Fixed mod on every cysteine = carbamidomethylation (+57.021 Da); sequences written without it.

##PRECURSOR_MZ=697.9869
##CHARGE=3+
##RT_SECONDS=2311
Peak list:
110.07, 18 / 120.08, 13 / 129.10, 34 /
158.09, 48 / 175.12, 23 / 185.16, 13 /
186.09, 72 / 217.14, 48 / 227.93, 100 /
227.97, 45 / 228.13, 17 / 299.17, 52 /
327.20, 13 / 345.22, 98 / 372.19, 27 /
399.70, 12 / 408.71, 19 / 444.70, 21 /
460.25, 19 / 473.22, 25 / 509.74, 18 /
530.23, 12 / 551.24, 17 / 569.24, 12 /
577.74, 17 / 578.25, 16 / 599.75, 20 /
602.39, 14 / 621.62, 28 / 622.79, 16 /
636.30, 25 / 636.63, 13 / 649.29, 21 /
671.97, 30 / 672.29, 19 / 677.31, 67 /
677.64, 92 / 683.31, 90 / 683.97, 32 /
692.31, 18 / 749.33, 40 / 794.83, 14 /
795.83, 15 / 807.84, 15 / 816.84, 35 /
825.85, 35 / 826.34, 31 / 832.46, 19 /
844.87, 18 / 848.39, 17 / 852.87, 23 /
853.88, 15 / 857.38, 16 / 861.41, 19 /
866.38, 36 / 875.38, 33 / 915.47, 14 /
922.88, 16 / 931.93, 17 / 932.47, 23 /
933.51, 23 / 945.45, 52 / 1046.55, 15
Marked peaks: 345.22 y3, 186.09 b2, 945.45 y8, 299.17 b3, 158.09 a2, 749.33 y6, 816.84 b15^2+, 473.22 y8^2+, 175.12 y1, 444.70 b8^2+, 460.25 y4, 110.07 immonium H, 692.31 precursor-NH3^3+, 848.39 y7, 622.79 b12^2+, 807.84 b15-H2O^2+, 795.83 y14-NH3^2+
Sequence: NALVSHLDGTTPVCEDIGR and a calcium ion in place of two protons (+37.947 Da), position not fixed by the fragments
Est. probability: 0.90
Alternative assignments: none found
Precursor neutral mass: 2090.939 Da

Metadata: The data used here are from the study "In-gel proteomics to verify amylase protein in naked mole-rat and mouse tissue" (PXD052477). Species listed for the study: Mus musculus and Heterocephalus glaber. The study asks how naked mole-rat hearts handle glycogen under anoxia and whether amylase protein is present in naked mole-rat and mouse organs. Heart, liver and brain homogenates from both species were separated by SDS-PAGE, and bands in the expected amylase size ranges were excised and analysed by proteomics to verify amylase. Experimental condition: extract: in-gel tryptic digest. Enzyme: trypsin. MS2 spectra: HCD, acquired on Orbitrap Exploris 480.